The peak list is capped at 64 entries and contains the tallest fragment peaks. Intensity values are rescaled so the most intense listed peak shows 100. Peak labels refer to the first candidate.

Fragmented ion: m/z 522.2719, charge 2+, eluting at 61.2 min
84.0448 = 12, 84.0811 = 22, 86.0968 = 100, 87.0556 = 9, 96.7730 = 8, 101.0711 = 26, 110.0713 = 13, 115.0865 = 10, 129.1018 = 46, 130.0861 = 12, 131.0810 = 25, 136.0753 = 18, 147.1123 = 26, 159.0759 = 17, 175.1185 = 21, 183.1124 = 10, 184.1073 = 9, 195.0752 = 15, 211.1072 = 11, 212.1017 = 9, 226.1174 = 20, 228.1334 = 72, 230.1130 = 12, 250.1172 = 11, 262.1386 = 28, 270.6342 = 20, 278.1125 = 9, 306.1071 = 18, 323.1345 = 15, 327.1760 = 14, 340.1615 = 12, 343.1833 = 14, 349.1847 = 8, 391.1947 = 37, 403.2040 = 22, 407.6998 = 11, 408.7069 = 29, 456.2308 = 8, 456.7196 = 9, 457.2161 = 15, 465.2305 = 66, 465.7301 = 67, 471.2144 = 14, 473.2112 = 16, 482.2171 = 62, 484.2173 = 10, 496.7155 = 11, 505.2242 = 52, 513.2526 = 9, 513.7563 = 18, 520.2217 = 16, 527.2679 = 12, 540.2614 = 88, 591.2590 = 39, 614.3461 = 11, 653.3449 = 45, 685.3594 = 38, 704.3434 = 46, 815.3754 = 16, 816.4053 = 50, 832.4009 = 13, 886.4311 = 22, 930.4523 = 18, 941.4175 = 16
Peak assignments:
175.1185  y1 +R
403.2040  y3 +NN
540.2614  y4 +H
270.6342  y4^2+
653.3449  y5 +I
327.1760  y5^2+
816.4053  y6 +Y
408.7069  y6^2+
930.4523  y7 +N
465.7301  y7^2+
228.1334  b2 +IN
391.1947  b3 +Y
457.2161  y7-NH3^2+
211.1072  b2-NH3
513.7563  parent-NH3^2+
250.1172  internal-NY-CO
278.1125  internal-NY
86.0968  imm L/I
87.0556  imm N
110.0713  imm H
136.0753  imm Y
Proposed peptide: INYIHNNR (confidence 0.99)
Modifications: none; Chemical formula: C45H70N16O13; Precursor error: -1.5 ppm; Bonds covered: 6 of 7; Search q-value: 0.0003
Likely also present: NPQLAEEDK, charge 2, m/z 522.25; its peaks: y1 147.1123, b2 212.1017, y2 262.1386, b3 340.1615, y4 520.2217, y5 591.2590, y6 704.3434, y7 832.4009

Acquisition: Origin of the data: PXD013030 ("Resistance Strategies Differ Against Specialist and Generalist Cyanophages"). Conditions of this sample: organism: Synechococcus; treatment: cyanophage infection. Enzyme used for proteolysis: trypsin. The peptide ions were fragmented by HCD; the mass spectrometer was Q Exactive.